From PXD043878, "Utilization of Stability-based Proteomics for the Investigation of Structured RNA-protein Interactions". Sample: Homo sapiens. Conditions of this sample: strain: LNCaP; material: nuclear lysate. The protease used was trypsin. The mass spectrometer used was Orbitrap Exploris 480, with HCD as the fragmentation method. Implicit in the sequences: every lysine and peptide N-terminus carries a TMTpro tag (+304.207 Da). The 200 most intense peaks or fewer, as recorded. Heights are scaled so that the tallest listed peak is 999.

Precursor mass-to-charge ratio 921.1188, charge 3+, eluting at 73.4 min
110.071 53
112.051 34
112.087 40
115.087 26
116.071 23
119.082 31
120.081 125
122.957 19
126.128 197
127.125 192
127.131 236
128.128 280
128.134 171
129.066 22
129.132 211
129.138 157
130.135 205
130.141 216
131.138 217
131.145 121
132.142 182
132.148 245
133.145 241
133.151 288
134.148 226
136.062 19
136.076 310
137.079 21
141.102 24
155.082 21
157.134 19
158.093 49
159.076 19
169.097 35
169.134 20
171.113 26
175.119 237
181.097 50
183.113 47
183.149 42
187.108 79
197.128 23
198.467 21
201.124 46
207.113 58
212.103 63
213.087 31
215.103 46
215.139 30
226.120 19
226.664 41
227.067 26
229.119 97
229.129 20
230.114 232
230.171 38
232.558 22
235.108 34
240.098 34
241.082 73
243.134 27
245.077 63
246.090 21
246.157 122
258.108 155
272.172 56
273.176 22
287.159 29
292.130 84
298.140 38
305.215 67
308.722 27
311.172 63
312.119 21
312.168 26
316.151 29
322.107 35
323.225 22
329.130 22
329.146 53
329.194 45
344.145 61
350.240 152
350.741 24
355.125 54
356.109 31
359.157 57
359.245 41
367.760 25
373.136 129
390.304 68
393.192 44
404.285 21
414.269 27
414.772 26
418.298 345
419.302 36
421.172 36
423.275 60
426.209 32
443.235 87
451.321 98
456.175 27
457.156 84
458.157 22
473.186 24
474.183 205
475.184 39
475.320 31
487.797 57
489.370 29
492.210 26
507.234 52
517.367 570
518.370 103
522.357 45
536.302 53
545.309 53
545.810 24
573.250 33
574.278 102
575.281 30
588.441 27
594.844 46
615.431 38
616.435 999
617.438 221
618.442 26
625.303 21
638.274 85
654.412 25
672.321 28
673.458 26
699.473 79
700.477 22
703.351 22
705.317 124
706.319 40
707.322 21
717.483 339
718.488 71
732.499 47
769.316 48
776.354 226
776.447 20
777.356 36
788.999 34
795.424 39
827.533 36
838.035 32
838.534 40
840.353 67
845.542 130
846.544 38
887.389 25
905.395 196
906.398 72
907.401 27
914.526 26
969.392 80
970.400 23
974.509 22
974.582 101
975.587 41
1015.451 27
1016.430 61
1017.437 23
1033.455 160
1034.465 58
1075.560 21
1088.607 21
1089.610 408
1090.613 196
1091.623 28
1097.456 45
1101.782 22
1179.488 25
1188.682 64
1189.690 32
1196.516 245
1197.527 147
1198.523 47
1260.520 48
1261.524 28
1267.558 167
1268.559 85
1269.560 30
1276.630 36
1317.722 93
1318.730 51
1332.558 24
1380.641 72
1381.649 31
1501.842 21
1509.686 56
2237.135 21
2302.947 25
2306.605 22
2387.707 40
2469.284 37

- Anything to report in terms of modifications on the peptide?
  Modified: yes (oxidation on M19).

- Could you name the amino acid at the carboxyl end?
  R, that is, arginine.

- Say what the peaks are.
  {"175.119": "y1", "246.157": "y2", "393.192": "y3", "507.234": "y4", "638.274": "y5", "769.316": "y6", "840.353": "y7", "969.392": "y8", "1097.456": "y9", "1260.520": "y10", "418.298": "b1", "517.367": "b2", "616.435": "b3", "717.483": "b4", "845.542": "b5", "974.582": "b6", "1089.610": "b7", "1188.682": "b8", "1317.722": "b9", "1501.842": "b11", "158.093": "y1-NH3", "229.129": "y2-NH3", "329.194": "y3-CH4SO", "443.235": "y4-CH4SO", "574.278": "y5-CH4SO", "705.317": "y6-CH4SO", "776.354": "y7-CH4SO", "905.395": "y8-CH4SO", "1033.455": "y9-CH4SO", "1196.516": "y10-CH4SO", "1267.558": "y11-CH4SO", "1380.641": "y12-CH4SO", "1509.686": "y13-CH4SO", "699.473": "b4-H2O", "827.533": "b5-H2O", "390.304": "a1", "489.370": "a2", "588.441": "a3", "183.113": "int VT-H2O", "187.108": "int DV-CO", "201.124": "int VT", "207.113": "int AY-CO", "212.103": "int TQ-H2O", "215.103": "int DV", "215.139": "int EL-CO", "227.067": "int ED-H2O", "229.119": "int VE", "230.114": "int TQ", "235.108": "int AY", "240.098": "int QE-H2O", "243.134": "int EL", "245.077": "int ED", "246.090": "int MN", "258.108": "int QE", "292.130": "int YQ", "329.146": "int QEA", "344.145": "int EDV", "355.125": "int QED-H2O", "359.157": "int TQE", "373.136": "int QED", "421.172": "int YQE", "473.186": "int EDVE", "474.183": "int TQED", "492.210": "int AYQE", "112.087": "imm R-NH3", "136.076": "imm Y", "305.215": "tag ion", "126.128": "reporter ion", "127.125": "reporter ion", "127.131": "reporter ion", "128.128": "reporter ion", "128.134": "reporter ion", "129.132": "reporter ion", "129.138": "reporter ion", "130.135": "reporter ion", "130.141": "reporter ion", "131.138": "reporter ion", "131.145": "reporter ion", "132.142": "reporter ion", "132.148": "reporter ion", "133.145": "reporter ion", "133.151": "reporter ion", "134.148": "reporter ion", "137.079": "imm Y isotope", "419.302": "b1 isotope", "475.184": "int TQED isotope", "518.370": "b2 isotope", "575.281": "y5-CH4SO isotope", "617.438": "b3 isotope", "618.442": "b3 2nd isotope", "700.477": "b4-H2O isotope", "706.319": "y6-CH4SO isotope", "707.322": "y6-CH4SO 2nd isotope", "718.488": "b4 isotope", "777.356": "y7-CH4SO isotope", "846.544": "b5 isotope", "906.398": "y8-CH4SO isotope", "907.401": "y8-CH4SO 2nd isotope", "970.400": "y8 isotope", "975.587": "b6 isotope", "1034.465": "y9-CH4SO isotope", "1090.613": "b7 isotope", "1091.623": "b7 2nd isotope", "1189.690": "b8 isotope", "1197.527": "y10-CH4SO isotope", "1198.523": "y10-CH4SO 2nd isotope", "1261.524": "y10 isotope", "1268.559": "y11-CH4SO isotope", "1269.560": "y11-CH4SO 2nd isotope", "1318.730": "b9 isotope", "1381.649": "y12-CH4SO isotope"}

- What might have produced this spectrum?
  LVVTQEDVELAYQEAMMNM[Oxidation]AR (prob. 99%)